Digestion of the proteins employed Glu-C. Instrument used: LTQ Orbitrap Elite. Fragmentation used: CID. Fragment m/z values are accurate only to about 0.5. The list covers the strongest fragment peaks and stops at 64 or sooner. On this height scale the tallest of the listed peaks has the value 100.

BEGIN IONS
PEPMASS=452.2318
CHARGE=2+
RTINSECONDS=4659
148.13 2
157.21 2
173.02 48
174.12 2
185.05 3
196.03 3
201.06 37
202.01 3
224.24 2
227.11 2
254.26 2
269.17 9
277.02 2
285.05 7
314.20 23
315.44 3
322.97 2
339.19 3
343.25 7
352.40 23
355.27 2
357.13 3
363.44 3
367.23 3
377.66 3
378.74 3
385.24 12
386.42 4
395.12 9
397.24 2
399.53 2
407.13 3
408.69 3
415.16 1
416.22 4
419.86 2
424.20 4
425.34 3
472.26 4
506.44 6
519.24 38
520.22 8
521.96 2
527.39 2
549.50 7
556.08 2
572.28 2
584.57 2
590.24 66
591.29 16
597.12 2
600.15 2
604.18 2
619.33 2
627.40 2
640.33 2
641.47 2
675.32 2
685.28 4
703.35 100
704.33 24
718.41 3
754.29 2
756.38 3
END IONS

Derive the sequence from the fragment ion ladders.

Neutral precursor mass: 902.449 Da, from m/z 452.2318 at charge 2+.

Start at 19.018 (water plus a proton) and follow the y series from the C-terminus:
y1 148.13: +129.11 = E
y2 285.05: +136.92 = H
y4 519.24: +234.19 = a gap consistent with A + Y, or F + S, or H + P, or M(+15.99) + S
y5 590.24: +71.00 = A
y6 703.35: +113.11 = L/I
What is left from the last y ion to MH+: 200.11 = a gap consistent with A + E, or L/I + S, or T + V

Start at 1.007 (a proton) and follow the b series from the N-terminus:
b2 201.06: +200.05 = a gap consistent with A + E, or L/I + S, or T + V
b3 314.20: +113.14 = L/I
b4 385.24: +71.04 = A
b5 472.26: +87.02 = S
b6 619.33: +147.07 = F
b7 756.38: +137.05 = H
From: last b ion; to: whole peptide (MH+ - H2O); difference: 129.07 = E

That gives [gap 200.05]LASFHE; these steps do not settle the rest. I and L are not distinguished.

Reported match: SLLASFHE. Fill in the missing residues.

The gap of 200.05 is SL, calculated 200.116.
The peptide's calculated mass is 902.450 Da.

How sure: very high, 99%
Peak labels:
148.13 → y1
285.05 → y2
519.24 → y4
590.24 → y5
703.35 → y6
352.40 → y6(2+)
408.69 → y7(2+)
201.06 → b2
314.20 → b3
385.24 → b4
472.26 → b5
619.33 → b6
756.38 → b7
572.28 → y5-18
685.28 → y6-18
367.23 → b4-18
173.02 → a2
386.42 → b4 13C
520.22 → y4 13C
591.29 → y5 13C
704.33 → y6 13C